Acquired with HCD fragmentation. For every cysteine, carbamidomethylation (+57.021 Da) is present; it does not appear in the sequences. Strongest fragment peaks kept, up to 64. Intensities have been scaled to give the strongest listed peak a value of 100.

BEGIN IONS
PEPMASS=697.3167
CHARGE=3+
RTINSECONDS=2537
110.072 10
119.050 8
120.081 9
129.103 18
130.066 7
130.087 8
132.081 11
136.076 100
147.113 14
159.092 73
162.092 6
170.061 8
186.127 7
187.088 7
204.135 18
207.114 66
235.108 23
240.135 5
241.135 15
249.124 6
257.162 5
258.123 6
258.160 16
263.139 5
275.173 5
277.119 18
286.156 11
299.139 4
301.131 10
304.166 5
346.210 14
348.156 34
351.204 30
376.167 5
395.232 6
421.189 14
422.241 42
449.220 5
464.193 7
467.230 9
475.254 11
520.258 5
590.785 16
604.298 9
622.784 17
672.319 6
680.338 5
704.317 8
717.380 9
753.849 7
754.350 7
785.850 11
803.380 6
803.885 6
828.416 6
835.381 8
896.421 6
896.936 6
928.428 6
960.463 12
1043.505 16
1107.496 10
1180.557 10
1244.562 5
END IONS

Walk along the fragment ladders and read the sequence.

Neutral precursor mass: 2088.928 Da, from m/z 697.3167 at charge 3+.

We read the y series from the C-terminus, starting from water plus a proton (19.018):
y1 147.113: +128.095 = K
y2 275.173: +128.060 = Q
y3 346.210: +71.037 = A
y4 475.254: +129.044 = E
y5 604.298: +129.044 = E
y6 717.380: +113.082 = L/I
y8 960.463: +243.083 = perhaps D + Q, or E + N, or G + W (order unknown)
y9 1107.496: +147.033 = M(+15.99)
y10 1244.562: +137.066 = H
Step from the last y ion to MH+: 845.37 = a gap (residues unknown)

b fragments, read from the N-terminus, starting with one proton (1.007):
b2 235.108: +234.101 = perhaps A + Y, or F + S, or H + P (order unknown)
b3 421.189: +186.081 = W
b4 520.258: +99.069 = V

From b 520.258, y 1244.562 and the neutral mass: 326.12 = a gap consistent with Y + Y

Combined: [234.101 Da]WV[326.12 Da]HM(+15.99)[243.083 Da]LEEAQK. These steps give only the mass of each gap. Mass does not tell L from I, so L stands for either.

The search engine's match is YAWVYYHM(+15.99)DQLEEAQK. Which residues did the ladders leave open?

Gap 234.101 -> YA (234.100)
Gap 326.12 -> YY (326.127)
Gap 243.083 -> DQ (243.086)
Peptide mass: 2088.925 Da (calculated).

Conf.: secure
Fragment annotation: 147.113 (y1+), 275.173 (y2+), 346.210 (y3+), 475.254 (y4+), 604.298 (y5+), 717.380 (y6+), 960.463 (y8+), 1107.496 (y9+), 1244.562 (y10+), 622.784 (y10++), 704.317 (y11++), 785.850 (y12++), 835.381 (y13++), 928.428 (y14++), 235.108 (b2+), 421.189 (b3+), 520.258 (b4+), 129.103 (y1-H2O+), 130.087 (y1-NH3+), 257.162 (y2-H2O+), 828.416 (y7-NH3+), 1043.505 (y9-CH4SO+), 1180.557 (y10-CH4SO+), 590.785 (y10-CH4SO++), 672.319 (y11-CH4SO++), 753.849 (y12-CH4SO++), 803.380 (y13-CH4SO++), 896.421 (y14-CH4SO++), 207.114 (a2+), 258.123 (internal AW), 258.160 (internal WV-CO), 263.139 (internal VY), 286.156 (internal WV), 301.131 (internal YH), 449.220 (internal WVY), 464.193 (internal YYH), 110.072 (imm(H)), 136.076 (imm(Y)), 159.092 (imm(W)), 754.350 (y12-CH4SO++ isotope), 803.885 (y13-CH4SO++ isotope)